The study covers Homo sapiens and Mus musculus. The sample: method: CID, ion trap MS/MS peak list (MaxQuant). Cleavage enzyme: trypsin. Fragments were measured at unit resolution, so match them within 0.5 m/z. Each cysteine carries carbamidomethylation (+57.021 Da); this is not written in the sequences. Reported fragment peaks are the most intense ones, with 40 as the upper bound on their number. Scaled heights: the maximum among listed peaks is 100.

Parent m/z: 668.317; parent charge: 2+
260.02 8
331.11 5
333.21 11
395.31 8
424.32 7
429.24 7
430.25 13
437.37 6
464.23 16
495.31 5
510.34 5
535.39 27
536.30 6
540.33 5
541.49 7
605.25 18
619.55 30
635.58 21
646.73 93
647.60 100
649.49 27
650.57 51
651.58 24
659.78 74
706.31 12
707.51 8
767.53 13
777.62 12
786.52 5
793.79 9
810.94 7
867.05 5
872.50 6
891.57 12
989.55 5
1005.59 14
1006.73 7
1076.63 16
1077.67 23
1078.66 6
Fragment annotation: y3 333.21, y4 464.23, y5 535.39, y6 706.31, y7 777.62, y8 891.57, y9 1005.59, y10 1076.63, b2 260.02, b3 331.11, b8 872.50, b5-H2O 541.49, precursor-H2O++ 659.78, y5 isotope 536.30, y9 isotope 1006.73
Candidates:
1. MQANNAK[Carbamyl]AMSAR [90%]
Formula: C51H90N20O18S2; Theoretical neutral mass: 1334.6183 Da; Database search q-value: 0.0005; Organism: Homo sapiens; Precursor neutral mass: 1334.619 Da; Stretches of unproven order: M1-Q2, S10-R12